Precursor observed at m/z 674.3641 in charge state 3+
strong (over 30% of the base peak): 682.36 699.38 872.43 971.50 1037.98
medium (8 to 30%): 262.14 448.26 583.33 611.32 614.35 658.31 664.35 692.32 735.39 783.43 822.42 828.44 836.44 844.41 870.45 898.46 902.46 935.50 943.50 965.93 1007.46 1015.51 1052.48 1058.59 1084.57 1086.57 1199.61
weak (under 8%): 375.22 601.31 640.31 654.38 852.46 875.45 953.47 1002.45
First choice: YRPM[Oxidation]QPILALSASESTIK, strong
Mods: oxidation on M4
Mass error: +2.1 ppm
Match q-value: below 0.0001
From protein: Pyruvate kinase (BN1205_077720, A0A0F7UWM4)
Assignments:
* 664.35 = y6
* 735.39 = y7
* 822.42 = y8
* 935.50 = y9
* 692.32 = b5
* 902.46 = b7
* 1086.57 = b9
* 872.43 = b16-H2O(2+)
* 1058.59 = a9

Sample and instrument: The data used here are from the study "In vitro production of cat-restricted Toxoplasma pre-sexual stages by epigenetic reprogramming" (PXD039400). Organisms in this study: Homo sapiens and Toxoplasma gondii RH. Sample conditions: strain: RH AP2XII-1 mAID / AP2XI-2 mAID; material: infected human foreskin fibroblast cells; genotype: AP2XII-1 and AP2XI-2 conditional double knockdown (auxin-inducible degron); treatment: indole-3-acetic acid (AP2 depletion); time: 48 h; medium: DMEM with 10% fetal bovine serum. Proteins were cut into peptides with trypsin. MS used: Q Exactive HF.